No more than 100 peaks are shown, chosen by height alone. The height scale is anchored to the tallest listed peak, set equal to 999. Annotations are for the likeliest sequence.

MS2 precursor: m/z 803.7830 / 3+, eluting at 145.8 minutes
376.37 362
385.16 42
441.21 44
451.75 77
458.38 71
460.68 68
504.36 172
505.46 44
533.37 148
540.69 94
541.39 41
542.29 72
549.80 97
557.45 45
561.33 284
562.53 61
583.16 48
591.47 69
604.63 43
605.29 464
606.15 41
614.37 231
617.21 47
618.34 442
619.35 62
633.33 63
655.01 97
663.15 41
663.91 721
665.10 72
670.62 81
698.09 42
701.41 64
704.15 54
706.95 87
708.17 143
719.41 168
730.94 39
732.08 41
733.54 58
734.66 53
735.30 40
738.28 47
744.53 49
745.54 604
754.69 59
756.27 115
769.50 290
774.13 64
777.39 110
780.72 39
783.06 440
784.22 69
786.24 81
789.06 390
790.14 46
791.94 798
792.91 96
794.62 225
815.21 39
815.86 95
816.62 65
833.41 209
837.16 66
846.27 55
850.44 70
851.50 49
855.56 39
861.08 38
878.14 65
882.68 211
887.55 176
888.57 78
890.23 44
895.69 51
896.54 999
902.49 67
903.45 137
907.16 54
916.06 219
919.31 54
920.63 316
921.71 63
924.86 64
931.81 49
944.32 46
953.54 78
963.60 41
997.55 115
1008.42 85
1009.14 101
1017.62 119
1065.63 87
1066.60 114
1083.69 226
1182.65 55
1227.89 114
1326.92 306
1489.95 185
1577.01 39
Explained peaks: y1 +K[TMT6plex] (376.37) | y2 +Q (504.36) | y3 +G (561.33) | y4 +G (618.34) | y5 +T (719.41) | y6 +N (833.41) | y7 +S (920.63) | y8 +Y (1083.69) | y9 +V (1182.65) | y11²⁺ +TE (706.95) | b2 +[TMT6plex]-LN[Deamidated] (458.38) | b3 +V (557.45) | b4 +L (670.62) | b5 +V (769.50) | b6 +L (882.68) | b7 +D (997.55) | b9 +TE (1227.89) | b9²⁺ (614.37) | b10 +V (1326.92) | b10²⁺ (663.91) | b11 +Y (1489.95) | b11²⁺ (745.54) | b12 +S (1577.01) | b12²⁺ (789.06) | b14²⁺ +NT (896.54) | b16²⁺ +GG (953.54) | b17²⁺ +Q (1017.62) | y7-NH3 (903.45) | y8-H2O (1065.63) | y8-NH3 (1066.60) | b9-H2O²⁺ (605.29) | b10-H2O²⁺ (655.01) | b14-H2O²⁺ (887.55) | b15-H2O²⁺ (916.06) | y2 13C (505.46) | y3 13C (562.53) | y4 13C (619.35) | y7 13C (921.71)
Best candidate: [TMT6plex]-LN[Deamidated]VLVLDTEVYSNTGGQK[TMT6plex] 95%
Molecular formula: C101[13C]8H179N23[15N]2O35 | Mass error: +2.8 ppm | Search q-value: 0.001 | Protein match: Pyruvate:ferredoxin oxidoreductase (PAPYR_12211, A0ABQ8U3W5) | Taxon: Paratrimastix pyriformis

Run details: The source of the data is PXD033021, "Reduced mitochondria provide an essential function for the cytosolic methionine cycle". The biological material was derived from Paratrimastix pyriformis. Sample conditions: material: cells; tmt channels: differential centrifugation subcellular fractions (LOPIT). The proteins underwent trypsin digestion. Setup: Orbitrap Fusion, CID. Low-resolution MS/MS; allow 0.5 m/z on fragment masses.